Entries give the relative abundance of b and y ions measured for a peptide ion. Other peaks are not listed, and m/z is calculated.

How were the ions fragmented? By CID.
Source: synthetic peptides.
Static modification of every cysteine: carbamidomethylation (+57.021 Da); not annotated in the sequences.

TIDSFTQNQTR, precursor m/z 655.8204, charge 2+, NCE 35
747.374 999 <y6>
1096.502 969 <y9>
646.327 719 <y5>
518.268 539 <y4>
548.755 390 <y9++>
981.475 310 <y8>
894.443 260 <y7>
276.167 170 <y2>
330.166 140 <b3>
215.139 120 <b2>
404.225 120 <y3>
564.266 120 <b5>
793.373 110 <b7>
1035.474 110 <b9>
417.198 70 <b4>
1136.522 70 <b10>
907.416 60 <b8>
447.725 50 <y7++>
605.297 30 <y10++>
665.314 30 <b6>
491.241 10 <y8++>

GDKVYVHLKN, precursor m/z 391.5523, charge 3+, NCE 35
374.240 999 <y3>
436.753 468 <y7++>
500.801 468 <y8++>
256.153 343 <y4++>
400.219 312 <b4>
511.299 312 <y4>
520.798 281 <b9++>
563.282 219 <b5>
662.351 219 <b6>
305.687 156 <y5++>
387.219 125 <y6++>
456.751 125 <b8++>
133.061 94 <y1>
173.056 94 <b2>
261.156 94 <y2>
331.679 94 <b6++>
610.367 94 <y5>
301.151 31 <b3>
558.314 31 <y9++>

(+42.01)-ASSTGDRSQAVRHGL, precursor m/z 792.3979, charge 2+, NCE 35
512.294 999 <y9++>
735.874 919 <y14++>
726.851 300 <b14++>
629.810 290 <b12++>
867.480 190 <y8>
1102.512 140 <b11>
326.182 130 <y3>
717.316 110 <b7>
482.283 100 <y4>
652.389 90 <y6>
698.340 80 <b13++>
1003.444 80 <b10>
581.352 60 <y5>
648.842 50 <y12++>
692.358 50 <y13++>
932.407 50 <b9>
1258.613 50 <b12>
780.448 40 <y7>
561.215 30 <b6>
598.318 30 <y11++>
569.807 20 <y10++>
804.348 20 <b8>
446.188 10 <b5>
502.226 10 <b10++>

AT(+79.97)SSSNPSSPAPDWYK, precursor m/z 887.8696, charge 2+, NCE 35
1147.542 999 <y10>
876.425 470 <y7>
708.335 350 <y5>
963.457 190 <y8>
812.282 170 <b8>
628.197 150 <b6>
496.255 100 <y3>
1261.585 70 <y11>
310.176 60 <y2>
761.844 60 <y14++>
1050.489 60 <y9>
611.282 50 <y4>
1067.404 50 <b11>
1279.484 50 <b13>
1348.617 50 <y12>
514.154 40 <b5>
852.351 40 <y15++>
779.372 30 <y6>
899.314 30 <b9>
1465.563 30 <b14>
482.232 20 <y8++>
674.812 20 <y12++>
718.328 20 <y13++>
1628.626 20 <b15>
340.090 10 <b3>
427.122 10 <b4>
574.275 10 <y10++>
725.250 10 <b7>

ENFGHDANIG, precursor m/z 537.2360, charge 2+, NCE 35
499.720 999 <b9++>
830.379 370 <y8>
885.349 230 <b8>
443.178 80 <b8++>
342.159 70 <y7++>
189.123 40 <y2>
244.093 30 <b2>
415.693 30 <y8++>
683.311 30 <y7>
771.306 30 <b7>
303.166 20 <y3>
313.648 20 <y6++>
585.242 10 <b5>

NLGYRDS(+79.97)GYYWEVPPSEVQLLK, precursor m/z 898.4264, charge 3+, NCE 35
1010.588 999 <y9>
505.798 789 <y9++>
842.346 569 <b13++>
792.811 310 <b12++>
1683.684 150 <b13>
913.535 90 <y8>
1109.656 80 <y10>
728.290 60 <b11++>
816.483 40 <y7>
1269.494 40 <b10>
555.332 30 <y10++>
712.893 30 <y12++>
1233.573 30 <y20++>
1238.699 30 <y11>
1274.083 30 <b21++>
457.271 20 <y8++>
600.408 20 <y5>
604.320 20 <b5>
635.250 20 <b10++>
729.451 20 <y6>
794.424 20 <y13++>
875.956 20 <y14++>
886.345 20 <b7>
1047.436 20 <b17++>
719.347 10 <b6>
939.398 10 <b15++>
1160.999 10 <b19++>
1455.573 10 <b11>
1584.615 10 <b12>

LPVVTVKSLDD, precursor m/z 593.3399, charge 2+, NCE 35
777.399 999 <y7>
536.798 969 <y10++>
876.467 769 <y8>
526.821 500 <b10++>
975.536 390 <y9>
676.351 300 <y6>
577.283 260 <y5>
510.329 230 <b5>
409.281 220 <b4>
310.213 180 <b3>
211.144 130 <b2>
937.608 100 <b9>
249.072 90 <y2>
737.492 70 <b7>
1072.589 70 <y10>
609.397 60 <b6>
488.271 50 <y9++>
824.524 50 <b8>
469.308 40 <b9++>
1052.635 40 <b10>
369.250 30 <b7++>
438.737 30 <y8++>
449.188 30 <y4>
362.156 20 <y3>
389.203 20 <y7++>
412.766 20 <b8++>

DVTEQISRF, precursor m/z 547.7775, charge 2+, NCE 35
465.238 999 <b8++>
929.469 776 <b8>
409.219 414 <y3>
440.730 308 <y7++>
880.452 276 <y7>
686.336 234 <b6>
650.362 223 <y5>
322.187 213 <y2>
522.303 191 <y4>
166.086 159 <y1>
773.368 138 <b7>
779.405 117 <y6>
215.103 85 <b2>
573.251 85 <b5>
445.193 64 <b4>
316.150 53 <b3>

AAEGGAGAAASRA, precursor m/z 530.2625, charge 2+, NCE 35
485.739 999 <b12++>
603.321 420 <y7>
475.262 280 <y5>
459.225 220 <y11++>
404.225 190 <y4>
788.401 190 <y10>
457.204 150 <b6>
333.188 130 <y3>
585.263 110 <b8>
656.300 110 <b9>
546.299 100 <y6>
727.337 90 <b10>
731.379 90 <y9>
674.358 80 <y8>
494.744 50 <y12++>
514.226 50 <b7>
814.369 50 <b11>
246.156 40 <y2>
917.444 40 <y11>
386.167 30 <b5>
272.124 20 <b3>
329.146 20 <b4>

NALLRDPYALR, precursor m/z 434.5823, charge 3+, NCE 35
558.830 999 <y9++>
502.288 689 <y8++>
299.171 110 <b3>
445.746 90 <y7++>
186.087 80 <b2>
594.348 40 <y10++>
310.182 30 <y5++>
359.240 30 <y3>
619.356 30 <y5>
342.195 20 <b6++>
412.255 20 <b4>

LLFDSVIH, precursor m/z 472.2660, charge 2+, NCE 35
717.357 999 <y6>
227.175 320 <b2>
570.288 120 <y5>
415.724 80 <y7++>
359.182 50 <y6++>
455.261 50 <y4>
228.134 40 <y4++>
374.244 40 <b3>
830.441 30 <y7>
489.271 20 <b4>

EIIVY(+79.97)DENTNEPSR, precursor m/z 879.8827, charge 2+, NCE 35
758.819 999 <y12++>
359.204 829 <y3>
1304.479 829 <y10>
702.277 549 <y11++>
1400.562 539 <b11>
1061.449 470 <y9>
1403.547 370 <y11>
703.337 340 <y6>
817.380 320 <y7>
488.246 240 <y4>
602.289 240 <y5>
946.422 140 <y8>
698.316 130 <b5>
813.343 130 <b6>
356.218 120 <b3>
1056.429 120 <b8>
942.386 110 <b7>
455.286 100 <b4>
1157.476 100 <b9>
1271.519 90 <b10>
409.194 50 <y7++>
815.361 50 <y13++>
1516.632 50 <y12>
652.743 40 <y10++>
1584.646 40 <b13>
473.715 20 <y8++>
262.151 10 <y2>
531.228 10 <y9++>

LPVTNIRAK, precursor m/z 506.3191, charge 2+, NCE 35
449.777 999 <y8++>
702.426 250 <y6>
801.494 160 <y7>
601.378 90 <y5>
401.251 70 <y7++>
211.144 60 <b2>
487.335 50 <y4>
374.251 40 <y3>
310.213 30 <b3>
898.547 30 <y8>
351.716 20 <y6++>
411.260 20 <b4>
433.266 20 <b8++>
865.525 20 <b8>
525.303 10 <b5>
794.488 10 <b7>

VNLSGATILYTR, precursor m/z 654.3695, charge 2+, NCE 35
981.536 999 <y9>
894.504 799 <y8>
552.314 659 <y4>
439.230 589 <y3>
766.446 519 <y6>
1094.620 490 <y10>
665.398 330 <y5>
837.483 210 <y7>
869.509 210 <b9>
214.119 200 <b2>
756.425 200 <b8>
327.203 190 <b3>
547.814 180 <y10++>
276.167 140 <y2>
414.235 130 <b4>
542.293 130 <b6>
1032.572 110 <b10>
604.835 80 <y11++>
643.341 80 <b7>
471.256 40 <b5>
383.727 20 <y6++>
1133.620 20 <b11>
1208.663 20 <y11>